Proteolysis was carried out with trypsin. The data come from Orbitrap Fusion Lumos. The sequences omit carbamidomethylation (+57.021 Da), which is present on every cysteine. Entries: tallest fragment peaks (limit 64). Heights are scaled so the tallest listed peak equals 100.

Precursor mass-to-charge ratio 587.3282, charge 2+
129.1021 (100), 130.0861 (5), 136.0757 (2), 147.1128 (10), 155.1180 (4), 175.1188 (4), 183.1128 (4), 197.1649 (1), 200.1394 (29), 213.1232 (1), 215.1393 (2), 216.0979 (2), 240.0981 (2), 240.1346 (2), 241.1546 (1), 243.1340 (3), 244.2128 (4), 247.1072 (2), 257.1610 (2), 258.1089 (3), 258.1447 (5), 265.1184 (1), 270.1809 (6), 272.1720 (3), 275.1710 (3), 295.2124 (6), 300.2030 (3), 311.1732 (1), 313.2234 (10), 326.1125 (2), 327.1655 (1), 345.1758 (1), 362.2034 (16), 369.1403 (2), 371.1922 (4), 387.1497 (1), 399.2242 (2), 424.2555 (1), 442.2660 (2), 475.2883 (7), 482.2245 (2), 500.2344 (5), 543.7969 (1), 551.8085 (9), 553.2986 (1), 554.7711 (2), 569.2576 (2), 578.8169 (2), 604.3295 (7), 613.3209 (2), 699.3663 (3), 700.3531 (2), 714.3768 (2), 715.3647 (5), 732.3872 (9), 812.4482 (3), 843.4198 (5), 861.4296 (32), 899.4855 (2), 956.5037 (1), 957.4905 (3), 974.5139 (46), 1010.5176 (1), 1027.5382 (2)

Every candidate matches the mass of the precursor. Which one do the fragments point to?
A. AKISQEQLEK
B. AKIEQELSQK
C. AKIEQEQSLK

B, which is AKIEQELSQK.

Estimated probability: 99%
Peak labels: 147.1128 = y1, 275.1710 = y2, 362.2034 = y3, 475.2883 = y4, 604.3295 = y5, 732.3872 = y6, 861.4296 = y7, 974.5139 = y8, 551.8085 = y9++, 200.1394 = b2, 313.2234 = b3, 442.2660 = b4, 699.3663 = b6, 812.4482 = b7, 899.4855 = b8, 1027.5382 = b9, 129.1021 = y1-H2O, 130.0861 = y1-NH3, 257.1610 = y2-H2O, 258.1447 = y2-NH3, 345.1758 = y3-NH3, 714.3768 = y6-H2O, 715.3647 = y6-NH3, 843.4198 = y7-H2O, 956.5037 = y8-H2O, 957.4905 = y8-NH3, 183.1128 = b2-NH3, 295.2124 = b3-H2O, 424.2555 = b4-H2O, 553.2986 = b5-NH3, 1010.5176 = b9-NH3, 578.8169 = prec-NH3++, 215.1393 = internal-IE-CO, 216.0979 = internal-SQ, 240.0981 = internal-EQ-H2O, 243.1340 = internal-IE, 258.1089 = internal-EQ, 369.1403 = internal-EQE-H2O, 371.1922 = internal-IEQ, 387.1497 = internal-EQE, 500.2344 = internal-IEQE